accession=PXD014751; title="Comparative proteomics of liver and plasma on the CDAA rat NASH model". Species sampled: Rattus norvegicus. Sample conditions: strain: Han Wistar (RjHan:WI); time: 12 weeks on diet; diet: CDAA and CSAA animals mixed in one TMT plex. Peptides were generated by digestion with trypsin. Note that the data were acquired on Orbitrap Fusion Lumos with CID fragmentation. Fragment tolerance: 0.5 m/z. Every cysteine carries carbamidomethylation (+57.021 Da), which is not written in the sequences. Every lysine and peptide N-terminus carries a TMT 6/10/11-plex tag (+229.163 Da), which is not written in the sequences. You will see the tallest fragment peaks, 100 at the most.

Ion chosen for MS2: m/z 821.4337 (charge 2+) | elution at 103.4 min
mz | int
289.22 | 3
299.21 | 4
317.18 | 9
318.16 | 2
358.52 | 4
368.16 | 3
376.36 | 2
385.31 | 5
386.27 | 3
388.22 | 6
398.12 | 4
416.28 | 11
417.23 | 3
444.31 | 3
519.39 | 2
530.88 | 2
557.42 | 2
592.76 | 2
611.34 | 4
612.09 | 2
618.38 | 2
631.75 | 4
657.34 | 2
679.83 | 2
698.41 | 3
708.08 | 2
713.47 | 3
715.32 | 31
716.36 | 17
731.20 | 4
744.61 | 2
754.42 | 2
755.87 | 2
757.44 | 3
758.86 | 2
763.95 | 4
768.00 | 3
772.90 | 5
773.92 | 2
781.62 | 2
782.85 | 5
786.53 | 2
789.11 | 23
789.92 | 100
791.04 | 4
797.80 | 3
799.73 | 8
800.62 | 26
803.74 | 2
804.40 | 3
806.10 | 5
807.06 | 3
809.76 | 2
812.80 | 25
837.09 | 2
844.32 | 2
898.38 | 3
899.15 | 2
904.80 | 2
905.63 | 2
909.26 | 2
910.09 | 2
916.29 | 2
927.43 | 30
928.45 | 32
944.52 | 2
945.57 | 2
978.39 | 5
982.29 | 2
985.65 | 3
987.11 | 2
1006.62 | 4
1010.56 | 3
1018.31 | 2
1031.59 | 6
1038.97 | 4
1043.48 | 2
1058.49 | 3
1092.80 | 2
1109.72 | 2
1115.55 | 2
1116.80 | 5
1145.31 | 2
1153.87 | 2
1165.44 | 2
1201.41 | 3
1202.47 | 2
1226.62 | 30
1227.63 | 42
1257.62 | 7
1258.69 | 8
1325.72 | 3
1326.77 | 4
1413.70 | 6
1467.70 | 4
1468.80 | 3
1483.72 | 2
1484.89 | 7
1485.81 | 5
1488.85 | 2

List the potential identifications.
SVPSDTQSPEPLR
Match probability: 99%

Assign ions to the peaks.
289.22 -> a_1+; 317.18 -> b_1+; 385.31 -> y_3+; 388.22 -> a_2+; 416.28 -> b_2+; 417.23 -> b_2+ 13C; 611.34 -> y_5+; 698.41 -> y_6+; 715.32 -> b_5+; 716.36 -> b_5+ 13C; 927.43 -> y_8+ or b_7-NH3+; 944.52 -> b_7+; 1031.59 -> b_8+; 1226.62 -> y_11+; 1257.62 -> b_10+; 1325.72 -> y_12+; 1467.70 -> b_12+; 1468.80 -> b_12+ 13C